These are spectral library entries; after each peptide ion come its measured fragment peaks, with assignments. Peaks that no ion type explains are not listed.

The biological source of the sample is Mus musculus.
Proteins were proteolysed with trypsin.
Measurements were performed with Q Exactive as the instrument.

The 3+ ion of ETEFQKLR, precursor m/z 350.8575
84.045(15.67) <Imm-E-H2O>
86.096(21.37) <Imm-L/I>
102.055(10.86) <a1>
120.082(22.38) <Imm-F>
175.119(24.25) <y1>
264.169(25.43) <y4-NH3²⁺>
288.203(44.24) <y2>
346.216(37.85) <y5²⁺>
401.732(100.00) <y6-H2O²⁺>
410.737(13.50) <y6²⁺>
416.298(75.96) <y3>
526.344(8.99) <y4-H2O>
527.329(34.58) <y4-NH3>
544.356(74.66) <y4>
691.422(42.28) <y5>
Confidence in the match: 0.99